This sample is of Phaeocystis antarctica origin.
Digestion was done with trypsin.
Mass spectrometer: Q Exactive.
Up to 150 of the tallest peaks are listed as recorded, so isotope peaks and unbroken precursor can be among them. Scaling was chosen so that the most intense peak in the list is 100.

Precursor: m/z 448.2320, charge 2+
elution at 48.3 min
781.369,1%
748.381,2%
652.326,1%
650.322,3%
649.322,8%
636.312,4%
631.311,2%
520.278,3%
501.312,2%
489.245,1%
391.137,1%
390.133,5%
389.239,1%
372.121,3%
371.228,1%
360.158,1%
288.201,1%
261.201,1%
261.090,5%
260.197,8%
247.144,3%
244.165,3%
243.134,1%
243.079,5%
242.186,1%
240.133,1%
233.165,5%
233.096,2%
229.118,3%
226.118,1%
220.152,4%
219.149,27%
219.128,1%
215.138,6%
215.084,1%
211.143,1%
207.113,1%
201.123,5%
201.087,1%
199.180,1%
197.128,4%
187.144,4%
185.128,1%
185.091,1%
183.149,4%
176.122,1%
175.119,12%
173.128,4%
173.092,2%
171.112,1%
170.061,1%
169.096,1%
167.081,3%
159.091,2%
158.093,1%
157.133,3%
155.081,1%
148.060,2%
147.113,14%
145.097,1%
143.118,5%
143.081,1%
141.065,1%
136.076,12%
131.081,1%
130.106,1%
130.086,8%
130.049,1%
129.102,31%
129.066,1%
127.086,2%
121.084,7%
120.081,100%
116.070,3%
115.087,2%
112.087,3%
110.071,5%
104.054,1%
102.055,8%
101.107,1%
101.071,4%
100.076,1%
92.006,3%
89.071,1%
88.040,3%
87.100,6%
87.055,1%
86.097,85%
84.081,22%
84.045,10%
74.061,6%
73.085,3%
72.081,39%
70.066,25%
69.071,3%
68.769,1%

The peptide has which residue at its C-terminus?
Residue: lysine (K).

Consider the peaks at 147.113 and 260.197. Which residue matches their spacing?
The match is leucine or isoleucine (L/I): gap 113.084, residue mass 113.084.

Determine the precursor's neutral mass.
The expression (m/z − 1.00728) × 2 evaluates to 894.449 Da.

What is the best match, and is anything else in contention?
1. FVEMEIK, confident

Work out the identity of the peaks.
* 72.081 = V immonium
* 73.085 = V immonium isotope
* 84.045 = E-H2O immonium
* 84.081 = K-NH3 immonium
* 86.097 = L/I immonium
* 87.100 = L/I immonium isotope
* 101.107 = K immonium
* 102.055 = E immonium
* 104.054 = M immonium
* 120.081 = F immonium
* 121.084 = F immonium isotope
* 129.102 = y1-H2O
* 130.086 = y1-NH3
* 130.106 = y1-H2O isotope
* 147.113 = y1
* 201.123 = int(VE-CO)
* 215.138 = int(EI-CO)
* 219.149 = a2
* 220.152 = a2 isotope
* 229.118 = int(VE)
* 233.096 = int(EM-CO)
* 242.186 = y2-H2O
* 243.079 = int(EM-H2O)
* 243.134 = int(EI)
* 247.144 = b2
* 260.197 = y2
* 261.090 = int(EM)
* 261.201 = y2 isotope
* 360.158 = int(VEM)
* 371.228 = y3-H2O
* 372.121 = int(EME-H2O)
* 389.239 = y3
* 390.133 = int(EME)
* 391.137 = int(EME) isotope
* 520.278 = y4
* 631.311 = y5-H2O
* 649.322 = y5
* 650.322 = y5 isotope

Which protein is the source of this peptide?
Uncharacterized protein (PANT1444_LOCUS4317, A0A7S0E5Z5), residues 119 to 125.